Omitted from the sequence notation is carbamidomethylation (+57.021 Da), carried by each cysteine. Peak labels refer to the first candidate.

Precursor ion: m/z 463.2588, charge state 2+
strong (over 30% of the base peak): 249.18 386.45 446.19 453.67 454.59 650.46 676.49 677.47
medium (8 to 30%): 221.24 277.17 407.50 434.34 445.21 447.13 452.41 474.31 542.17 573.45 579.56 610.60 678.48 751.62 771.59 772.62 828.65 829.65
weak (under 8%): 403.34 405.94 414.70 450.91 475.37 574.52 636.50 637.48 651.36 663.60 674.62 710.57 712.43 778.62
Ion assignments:
403.34: y3
474.31: y4
573.45: y5
674.62: y6
771.59: y7
386.45: y7++
828.65: y8
452.41: b5
636.50: b7
751.62: b8
405.94: y8-H2O++
434.34: b5-H2O
454.59: parent-H2O++
475.37: y4 isotope
574.52: y5 isotope
772.62: y7 isotope
829.65: y8 isotope
Peptide: PGPTVALDR
Estimated confidence: firm, 99%
Alternatives: none
Mass error: +0.2 ppm
Cleavages seen: 8 of 8
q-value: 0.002
Source protein: Peroxidase (SELMODRAFT_269699, D8T504)
Location: 239-247
Taxon: Selaginella moellendorffii
Peptide ends: one end was not made by the enzyme
Order not shown by the fragments: none

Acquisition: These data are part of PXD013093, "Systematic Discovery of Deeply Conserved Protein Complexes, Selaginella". Sample: Selaginella moellendorffii. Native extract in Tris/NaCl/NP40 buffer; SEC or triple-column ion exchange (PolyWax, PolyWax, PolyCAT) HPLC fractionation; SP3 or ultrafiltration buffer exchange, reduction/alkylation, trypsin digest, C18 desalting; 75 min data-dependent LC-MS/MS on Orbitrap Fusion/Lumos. Recorded for this sample: run type: fraction series; material: green tissue; extract: native protein extract, size exclusion chromatography; fraction: SEC fraction 30. Proteolysis was carried out with trypsin. The data come from Orbitrap Fusion Lumos. Fragment masses are of low resolution, good to about 0.5 m/z.